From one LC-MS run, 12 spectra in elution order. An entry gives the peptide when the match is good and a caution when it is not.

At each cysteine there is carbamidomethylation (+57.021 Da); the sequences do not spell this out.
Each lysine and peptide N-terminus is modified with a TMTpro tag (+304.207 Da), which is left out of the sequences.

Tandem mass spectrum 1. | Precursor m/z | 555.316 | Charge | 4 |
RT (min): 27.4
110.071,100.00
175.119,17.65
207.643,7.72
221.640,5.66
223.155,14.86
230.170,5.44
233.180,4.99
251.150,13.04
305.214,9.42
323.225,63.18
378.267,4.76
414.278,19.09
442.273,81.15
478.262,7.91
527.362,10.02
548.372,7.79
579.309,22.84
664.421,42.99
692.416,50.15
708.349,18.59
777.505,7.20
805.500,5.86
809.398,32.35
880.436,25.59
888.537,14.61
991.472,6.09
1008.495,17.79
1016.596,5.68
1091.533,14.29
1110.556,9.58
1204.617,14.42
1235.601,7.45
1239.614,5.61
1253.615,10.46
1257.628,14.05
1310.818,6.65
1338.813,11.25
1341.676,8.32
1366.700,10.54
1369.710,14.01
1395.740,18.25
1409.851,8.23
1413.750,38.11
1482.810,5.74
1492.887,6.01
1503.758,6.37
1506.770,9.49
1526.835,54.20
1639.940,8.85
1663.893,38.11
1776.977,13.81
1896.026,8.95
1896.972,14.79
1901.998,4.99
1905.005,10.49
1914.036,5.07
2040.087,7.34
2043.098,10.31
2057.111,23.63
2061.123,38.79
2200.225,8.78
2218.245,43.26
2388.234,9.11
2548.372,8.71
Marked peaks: nothing assigned
Top candidate: no peptide assigned

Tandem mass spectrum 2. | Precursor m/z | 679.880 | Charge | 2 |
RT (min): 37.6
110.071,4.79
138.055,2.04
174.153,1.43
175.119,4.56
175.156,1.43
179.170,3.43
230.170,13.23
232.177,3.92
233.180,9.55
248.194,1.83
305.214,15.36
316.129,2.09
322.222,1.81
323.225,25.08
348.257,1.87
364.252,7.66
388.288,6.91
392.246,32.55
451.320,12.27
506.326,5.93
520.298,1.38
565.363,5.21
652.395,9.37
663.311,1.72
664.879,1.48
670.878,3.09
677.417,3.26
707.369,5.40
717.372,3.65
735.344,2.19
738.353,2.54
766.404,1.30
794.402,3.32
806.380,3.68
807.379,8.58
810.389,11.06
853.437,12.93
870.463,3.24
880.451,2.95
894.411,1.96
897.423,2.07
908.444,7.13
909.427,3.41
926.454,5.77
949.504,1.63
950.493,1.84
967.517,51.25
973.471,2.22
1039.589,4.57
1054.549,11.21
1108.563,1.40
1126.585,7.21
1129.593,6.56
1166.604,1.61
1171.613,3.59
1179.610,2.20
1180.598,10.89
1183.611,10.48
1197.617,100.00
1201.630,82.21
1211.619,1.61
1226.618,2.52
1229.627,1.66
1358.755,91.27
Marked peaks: nothing assigned
Top candidate: not identified

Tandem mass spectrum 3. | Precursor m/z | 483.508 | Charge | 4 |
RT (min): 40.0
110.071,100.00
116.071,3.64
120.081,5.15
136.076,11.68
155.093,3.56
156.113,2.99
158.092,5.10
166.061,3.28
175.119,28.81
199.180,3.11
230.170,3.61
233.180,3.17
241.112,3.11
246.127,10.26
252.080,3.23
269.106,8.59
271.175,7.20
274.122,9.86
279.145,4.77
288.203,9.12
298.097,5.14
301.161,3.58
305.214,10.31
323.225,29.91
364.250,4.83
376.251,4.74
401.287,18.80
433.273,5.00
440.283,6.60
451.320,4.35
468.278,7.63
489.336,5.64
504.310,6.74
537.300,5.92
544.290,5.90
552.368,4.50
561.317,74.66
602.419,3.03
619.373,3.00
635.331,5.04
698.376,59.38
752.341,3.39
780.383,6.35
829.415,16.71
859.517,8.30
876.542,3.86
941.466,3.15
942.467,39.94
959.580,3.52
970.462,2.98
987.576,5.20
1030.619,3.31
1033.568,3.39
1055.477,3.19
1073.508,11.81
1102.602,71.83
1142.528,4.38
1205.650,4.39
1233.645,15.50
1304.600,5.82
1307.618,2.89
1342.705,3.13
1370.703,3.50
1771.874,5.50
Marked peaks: nothing assigned
Top candidate: unknown

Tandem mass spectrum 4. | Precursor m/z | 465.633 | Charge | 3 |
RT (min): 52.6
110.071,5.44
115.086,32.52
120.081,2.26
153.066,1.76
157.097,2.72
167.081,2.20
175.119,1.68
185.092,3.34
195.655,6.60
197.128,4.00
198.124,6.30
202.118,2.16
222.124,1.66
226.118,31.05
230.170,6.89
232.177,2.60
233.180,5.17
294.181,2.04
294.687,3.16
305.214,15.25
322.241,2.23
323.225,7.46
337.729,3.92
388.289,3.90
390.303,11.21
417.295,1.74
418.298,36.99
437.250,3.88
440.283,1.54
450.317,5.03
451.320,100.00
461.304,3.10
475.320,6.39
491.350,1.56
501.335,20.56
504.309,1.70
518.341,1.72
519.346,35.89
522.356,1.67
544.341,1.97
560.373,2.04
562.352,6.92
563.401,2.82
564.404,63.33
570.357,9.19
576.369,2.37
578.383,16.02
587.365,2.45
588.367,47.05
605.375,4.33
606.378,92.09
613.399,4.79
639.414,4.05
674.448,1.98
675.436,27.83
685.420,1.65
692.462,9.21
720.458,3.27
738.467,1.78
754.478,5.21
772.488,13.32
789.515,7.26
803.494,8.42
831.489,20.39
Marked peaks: y1 at 451.320 | b3 at 606.378 | y2 at 564.404 | b3-H2O at 588.367 | b1 at 418.298 | b2 at 519.346 | int. PQ at 226.118 | y3-NH3 at 675.436 | b2-H2O at 501.335 | b5 at 831.489 | a3 at 578.383 | intact tag at 305.214 | y4-NH3 at 772.488 | a1 at 390.303 | y3 at 692.462 | a5 at 803.494 | y4 at 789.515 | int. PQ-CO at 198.124 | int. SP at 185.092 | int. SP-CO at 157.097 | int. SP-H2O at 167.081 | y3-H2O at 674.448 | b4-H2O at 685.420 | a2 at 491.350
Top candidate: ITSPQIK
Confidence: strong
Bond coverage: 6 of 6

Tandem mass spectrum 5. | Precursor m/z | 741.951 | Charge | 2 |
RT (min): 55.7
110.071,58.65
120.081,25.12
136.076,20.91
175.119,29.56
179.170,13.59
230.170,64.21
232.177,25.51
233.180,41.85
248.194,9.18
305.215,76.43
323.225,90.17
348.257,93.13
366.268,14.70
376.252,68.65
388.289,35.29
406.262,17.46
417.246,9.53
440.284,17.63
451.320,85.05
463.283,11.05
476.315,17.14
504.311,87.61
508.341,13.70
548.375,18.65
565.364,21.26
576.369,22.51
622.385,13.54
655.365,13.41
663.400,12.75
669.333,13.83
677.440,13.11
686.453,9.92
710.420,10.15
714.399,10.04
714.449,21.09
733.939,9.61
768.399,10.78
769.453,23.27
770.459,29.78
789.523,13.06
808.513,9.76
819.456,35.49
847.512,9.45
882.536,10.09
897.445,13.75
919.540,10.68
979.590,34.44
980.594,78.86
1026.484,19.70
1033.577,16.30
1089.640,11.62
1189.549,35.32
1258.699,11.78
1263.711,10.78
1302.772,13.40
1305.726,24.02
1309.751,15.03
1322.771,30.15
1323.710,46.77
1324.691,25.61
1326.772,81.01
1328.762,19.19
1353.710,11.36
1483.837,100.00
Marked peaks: a1 at 348.257 | b2 at 504.311 | y1 at 451.320 | intact tag at 305.215 | b1 at 376.252 | y6 at 979.590 | imm F at 120.081 | y4 at 769.453 | y2 at 565.364 | b4 at 714.449 | a2 at 476.315 | y5 at 882.536 | a4 at 686.453
Top candidate: AQPLGFNK
Confidence: strong
Bond coverage: 6 of 7

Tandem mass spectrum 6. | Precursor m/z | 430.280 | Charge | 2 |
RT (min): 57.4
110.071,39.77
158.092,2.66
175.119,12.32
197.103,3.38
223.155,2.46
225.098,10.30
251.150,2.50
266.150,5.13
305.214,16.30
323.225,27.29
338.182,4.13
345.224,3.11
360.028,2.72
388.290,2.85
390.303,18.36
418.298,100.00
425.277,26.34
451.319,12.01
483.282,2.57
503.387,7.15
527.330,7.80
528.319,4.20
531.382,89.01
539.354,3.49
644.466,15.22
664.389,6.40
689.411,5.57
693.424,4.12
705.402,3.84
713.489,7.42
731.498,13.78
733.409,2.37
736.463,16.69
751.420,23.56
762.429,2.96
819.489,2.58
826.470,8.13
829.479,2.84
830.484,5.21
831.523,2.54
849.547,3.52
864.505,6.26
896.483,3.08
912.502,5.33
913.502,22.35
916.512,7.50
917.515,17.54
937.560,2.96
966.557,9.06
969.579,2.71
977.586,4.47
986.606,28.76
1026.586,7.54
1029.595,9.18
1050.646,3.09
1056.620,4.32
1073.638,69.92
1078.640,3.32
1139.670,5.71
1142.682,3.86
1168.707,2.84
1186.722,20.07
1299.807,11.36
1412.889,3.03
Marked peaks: nothing assigned
Top candidate: unknown

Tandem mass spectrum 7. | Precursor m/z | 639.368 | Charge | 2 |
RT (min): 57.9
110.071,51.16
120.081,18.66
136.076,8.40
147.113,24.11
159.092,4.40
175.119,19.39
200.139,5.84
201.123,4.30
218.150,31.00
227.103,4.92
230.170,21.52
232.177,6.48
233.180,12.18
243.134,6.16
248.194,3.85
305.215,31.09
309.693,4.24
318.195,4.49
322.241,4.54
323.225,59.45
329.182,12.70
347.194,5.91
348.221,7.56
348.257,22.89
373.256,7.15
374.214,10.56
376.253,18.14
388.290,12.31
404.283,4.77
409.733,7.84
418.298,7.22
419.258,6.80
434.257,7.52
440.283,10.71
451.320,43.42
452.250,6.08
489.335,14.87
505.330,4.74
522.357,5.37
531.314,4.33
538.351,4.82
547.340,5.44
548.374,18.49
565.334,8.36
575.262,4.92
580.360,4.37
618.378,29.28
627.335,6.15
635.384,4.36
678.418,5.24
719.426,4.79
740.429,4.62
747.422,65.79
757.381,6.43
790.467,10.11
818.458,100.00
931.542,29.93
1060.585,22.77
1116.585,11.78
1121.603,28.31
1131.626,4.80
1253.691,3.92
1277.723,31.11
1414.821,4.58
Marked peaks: nothing assigned
Top candidate: none found

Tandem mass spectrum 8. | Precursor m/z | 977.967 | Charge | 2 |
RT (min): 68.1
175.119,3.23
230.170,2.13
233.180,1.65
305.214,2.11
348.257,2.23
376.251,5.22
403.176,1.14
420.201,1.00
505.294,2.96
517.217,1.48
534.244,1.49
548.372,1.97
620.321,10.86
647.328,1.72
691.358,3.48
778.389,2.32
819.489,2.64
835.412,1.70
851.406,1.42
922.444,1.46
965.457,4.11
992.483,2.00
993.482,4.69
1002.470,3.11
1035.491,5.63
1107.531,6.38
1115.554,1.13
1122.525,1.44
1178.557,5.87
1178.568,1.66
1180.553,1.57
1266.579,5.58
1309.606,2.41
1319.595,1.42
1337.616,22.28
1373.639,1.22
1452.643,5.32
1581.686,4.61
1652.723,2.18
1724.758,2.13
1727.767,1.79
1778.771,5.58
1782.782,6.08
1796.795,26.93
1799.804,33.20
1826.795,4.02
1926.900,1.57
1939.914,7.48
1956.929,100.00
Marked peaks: b3 at 620.321 | b8 at 1035.491 | b1 at 376.251 | b4 at 691.358 | y1 at 175.119 | b2 at 505.294 | b5 at 778.389 | a1 at 348.257 | intact tag at 305.214 | y5 at 647.328 | b6 at 835.412 | y4 at 534.244 | y4-NH3 at 517.217 | y3-NH3 at 403.176 | y3 at 420.201
Top candidate: AEDASGEAAAMLNNMR
Confidence: strong
Bond coverage: 11 of 15

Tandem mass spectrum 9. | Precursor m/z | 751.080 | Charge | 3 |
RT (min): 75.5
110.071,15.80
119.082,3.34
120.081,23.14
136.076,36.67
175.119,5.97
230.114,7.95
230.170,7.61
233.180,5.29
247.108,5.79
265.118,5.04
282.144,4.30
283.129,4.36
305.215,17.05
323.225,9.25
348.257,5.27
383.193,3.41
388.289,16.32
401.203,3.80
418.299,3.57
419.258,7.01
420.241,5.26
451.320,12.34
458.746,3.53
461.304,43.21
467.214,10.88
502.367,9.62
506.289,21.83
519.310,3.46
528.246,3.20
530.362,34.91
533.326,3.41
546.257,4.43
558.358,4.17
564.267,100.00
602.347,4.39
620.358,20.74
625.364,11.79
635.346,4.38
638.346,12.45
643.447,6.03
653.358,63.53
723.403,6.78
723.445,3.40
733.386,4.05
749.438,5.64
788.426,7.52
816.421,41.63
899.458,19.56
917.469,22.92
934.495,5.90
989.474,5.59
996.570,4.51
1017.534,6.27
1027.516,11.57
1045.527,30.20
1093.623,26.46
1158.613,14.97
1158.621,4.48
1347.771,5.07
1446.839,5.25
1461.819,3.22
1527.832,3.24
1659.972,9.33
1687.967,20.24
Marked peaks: nothing assigned
Top candidate: unknown

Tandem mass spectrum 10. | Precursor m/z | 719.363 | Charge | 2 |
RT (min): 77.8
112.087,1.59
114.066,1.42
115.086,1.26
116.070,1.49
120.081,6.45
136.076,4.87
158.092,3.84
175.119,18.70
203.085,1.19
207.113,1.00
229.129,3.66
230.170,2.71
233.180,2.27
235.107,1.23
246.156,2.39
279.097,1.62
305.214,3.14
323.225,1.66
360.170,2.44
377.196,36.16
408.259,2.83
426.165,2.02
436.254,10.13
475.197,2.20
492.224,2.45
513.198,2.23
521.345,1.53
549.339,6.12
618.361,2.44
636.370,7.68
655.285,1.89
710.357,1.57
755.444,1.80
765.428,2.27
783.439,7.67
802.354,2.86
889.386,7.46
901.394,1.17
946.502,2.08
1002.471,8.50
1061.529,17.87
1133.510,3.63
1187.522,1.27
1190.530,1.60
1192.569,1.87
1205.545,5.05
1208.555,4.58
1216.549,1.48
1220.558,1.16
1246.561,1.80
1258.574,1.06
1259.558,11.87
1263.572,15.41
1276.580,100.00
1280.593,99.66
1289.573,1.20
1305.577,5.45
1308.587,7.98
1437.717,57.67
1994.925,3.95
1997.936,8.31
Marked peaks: nothing assigned
Top candidate: unassigned

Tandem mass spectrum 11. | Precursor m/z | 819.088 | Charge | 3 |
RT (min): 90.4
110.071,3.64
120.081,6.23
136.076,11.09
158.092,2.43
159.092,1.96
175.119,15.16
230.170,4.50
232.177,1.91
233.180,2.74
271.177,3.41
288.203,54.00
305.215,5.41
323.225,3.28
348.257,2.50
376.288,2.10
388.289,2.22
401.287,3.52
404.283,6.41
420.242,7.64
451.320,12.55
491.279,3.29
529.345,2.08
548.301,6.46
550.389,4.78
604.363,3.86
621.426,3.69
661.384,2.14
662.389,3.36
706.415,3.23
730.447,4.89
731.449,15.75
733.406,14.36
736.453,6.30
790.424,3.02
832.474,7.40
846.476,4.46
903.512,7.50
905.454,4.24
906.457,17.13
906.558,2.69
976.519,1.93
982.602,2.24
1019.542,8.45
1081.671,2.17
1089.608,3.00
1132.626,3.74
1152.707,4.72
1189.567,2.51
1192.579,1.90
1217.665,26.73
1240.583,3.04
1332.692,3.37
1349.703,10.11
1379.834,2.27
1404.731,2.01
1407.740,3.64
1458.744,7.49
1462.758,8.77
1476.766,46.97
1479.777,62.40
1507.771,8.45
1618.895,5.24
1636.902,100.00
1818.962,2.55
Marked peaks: nothing assigned
Top candidate: no confident match
Part of the spectrum fits: DGAIEDIITDLR/2 at m/z 817.95, with y1 at 175.119 | y2 at 288.203 | b3 at 548.301 | b4 at 661.384 | y6 at 730.447 | b5 at 790.424 | b6 at 905.454

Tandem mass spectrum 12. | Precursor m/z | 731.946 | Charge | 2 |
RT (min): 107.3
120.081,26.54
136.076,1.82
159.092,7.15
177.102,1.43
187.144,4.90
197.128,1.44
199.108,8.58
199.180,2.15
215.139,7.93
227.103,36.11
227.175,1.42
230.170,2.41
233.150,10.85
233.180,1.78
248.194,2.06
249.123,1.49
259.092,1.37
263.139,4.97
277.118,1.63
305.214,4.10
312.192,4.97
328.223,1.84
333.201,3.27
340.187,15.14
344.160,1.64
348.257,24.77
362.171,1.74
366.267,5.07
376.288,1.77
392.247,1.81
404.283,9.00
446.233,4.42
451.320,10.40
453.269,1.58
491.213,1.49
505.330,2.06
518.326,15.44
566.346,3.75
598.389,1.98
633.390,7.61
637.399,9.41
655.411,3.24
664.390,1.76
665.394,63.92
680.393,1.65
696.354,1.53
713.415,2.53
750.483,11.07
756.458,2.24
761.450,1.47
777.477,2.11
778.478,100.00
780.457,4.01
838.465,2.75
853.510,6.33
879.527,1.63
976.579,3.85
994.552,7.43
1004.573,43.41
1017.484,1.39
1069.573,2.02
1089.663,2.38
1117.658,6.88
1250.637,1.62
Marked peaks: nothing assigned
Top candidate: no peptide assigned

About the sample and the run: Source species: Rattus norvegicus. The sample: material: hippocampus; time: aged (70 weeks old at start); tmt mix: ethanol gavage and water gavage rats; fraction: 14. Protease for the digest: trypsin. The spectra were recorded on Q Exactive HF.